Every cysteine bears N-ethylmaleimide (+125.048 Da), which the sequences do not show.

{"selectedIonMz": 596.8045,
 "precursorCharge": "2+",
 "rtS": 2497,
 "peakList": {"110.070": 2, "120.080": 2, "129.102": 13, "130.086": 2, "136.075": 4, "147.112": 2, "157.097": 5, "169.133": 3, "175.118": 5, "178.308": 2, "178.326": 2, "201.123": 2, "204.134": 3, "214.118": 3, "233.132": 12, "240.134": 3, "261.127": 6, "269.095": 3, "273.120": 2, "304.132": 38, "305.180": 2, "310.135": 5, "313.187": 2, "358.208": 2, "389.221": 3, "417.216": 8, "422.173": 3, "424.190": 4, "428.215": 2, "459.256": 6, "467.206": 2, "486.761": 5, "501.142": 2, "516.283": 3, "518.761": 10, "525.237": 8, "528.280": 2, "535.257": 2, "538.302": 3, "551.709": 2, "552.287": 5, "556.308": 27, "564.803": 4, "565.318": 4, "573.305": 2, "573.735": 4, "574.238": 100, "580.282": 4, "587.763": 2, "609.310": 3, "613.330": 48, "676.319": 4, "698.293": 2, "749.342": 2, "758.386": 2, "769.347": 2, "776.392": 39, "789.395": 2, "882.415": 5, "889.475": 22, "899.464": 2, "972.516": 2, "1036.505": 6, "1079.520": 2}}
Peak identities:
y1 147.112
y2 204.134
y3 305.180
y5 459.256
y6 556.308
y7 613.330
y8 776.392
y9 889.475
y10 1036.505
y10++ 518.761
b2 157.097
b3 304.132
b4 417.216
b5 580.282
y1-NH3 130.086
y6-H2O 538.302
y8-H2O 758.386
y10-CH4SO 972.516
y10-CH4SO++ 486.761
b3-CH4SO 240.134
b5-CH4SO 516.283
b6-CH4SO 573.305
a2 129.102
a4 389.221
a5 552.287
p-CH4SO++ 564.803
int. M(ox)L-CO 233.132
int. M(ox)L 261.127
int. M(ox)LY 424.190
imm(Y) 136.075
Peptide matches:
* GVM(ox)LYGPPGTGK: almost certain, 99%
Elemental formula: C53H85N13O16S | Monoisotopic mass: 1191.5958 Da | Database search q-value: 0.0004 | Stretches of unproven order: G1-V2, P8-G9

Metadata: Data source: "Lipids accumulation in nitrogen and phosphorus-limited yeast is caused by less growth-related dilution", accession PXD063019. The study's record names Yarrowia lipolytica and Rhodotorula toruloides. The sample: strain: IFO0880; material: cells; method: label-free data-dependent acquisition, Orbitrap Fusion Lumos. Digestion enzyme: trypsin. Frag. method: HCD.